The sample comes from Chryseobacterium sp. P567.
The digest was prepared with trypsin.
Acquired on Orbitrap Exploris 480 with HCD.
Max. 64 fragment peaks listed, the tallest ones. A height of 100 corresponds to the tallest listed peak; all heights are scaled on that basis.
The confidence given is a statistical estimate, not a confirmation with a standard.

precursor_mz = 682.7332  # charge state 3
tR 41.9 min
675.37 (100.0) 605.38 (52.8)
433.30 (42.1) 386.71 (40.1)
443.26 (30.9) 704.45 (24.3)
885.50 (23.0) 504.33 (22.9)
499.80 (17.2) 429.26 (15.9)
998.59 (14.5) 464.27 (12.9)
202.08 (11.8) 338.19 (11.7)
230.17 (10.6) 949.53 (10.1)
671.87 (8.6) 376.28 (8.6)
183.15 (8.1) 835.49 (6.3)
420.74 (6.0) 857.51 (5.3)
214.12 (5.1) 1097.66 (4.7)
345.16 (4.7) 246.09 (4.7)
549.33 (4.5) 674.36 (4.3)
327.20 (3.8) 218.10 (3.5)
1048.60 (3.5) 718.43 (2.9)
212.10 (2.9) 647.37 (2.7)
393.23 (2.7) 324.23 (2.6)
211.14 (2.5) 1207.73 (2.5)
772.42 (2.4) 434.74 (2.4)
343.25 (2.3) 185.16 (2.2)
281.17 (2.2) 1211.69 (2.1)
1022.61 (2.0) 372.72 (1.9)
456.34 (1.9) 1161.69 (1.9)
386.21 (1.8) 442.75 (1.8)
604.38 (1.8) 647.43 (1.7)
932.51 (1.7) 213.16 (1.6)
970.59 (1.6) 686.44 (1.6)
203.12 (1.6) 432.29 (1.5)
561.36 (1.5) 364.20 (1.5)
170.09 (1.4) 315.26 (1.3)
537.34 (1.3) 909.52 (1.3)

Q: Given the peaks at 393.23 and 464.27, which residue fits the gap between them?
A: The two peaks differ by 71.04; this matches alanine (A), residue mass 71.04.

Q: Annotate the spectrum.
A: 376.28 y1+, 433.30 y2+, 504.33 y3+, 605.38 y4+, 704.45 y5+, 835.49 y6+, 949.53 y7+, 1048.60 y8+, 1161.69 y9+, 393.23 b1+, 464.27 b2+, 675.37 b4+, 772.42 b5+, 885.50 b6+, 998.59 b7+, 1097.66 b8+, 1211.69 b9+, 686.44 y5-H2O+, 932.51 y7-NH3+, 647.37 a4+, 857.51 a6+, 970.59 a7+, 183.15 internal PL-CO, 185.16 internal LV-CO, 211.14 internal PL, 212.10 internal PN, 213.16 internal LV, 214.12 internal VN, 218.10 internal NM-CO, 246.09 internal NM, 324.23 internal PLL, 327.20 internal LVN, 345.16 internal VNM, 537.34 internal PLLVN, 230.17 tag ion

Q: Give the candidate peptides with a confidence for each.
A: {"[TMT6plex]-YAPNPLLVNMVTAGK[TMT6plex]": "99%"}

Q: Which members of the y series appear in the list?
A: y1, y2, y3, y4, y5, y6, y7, y8 and y9.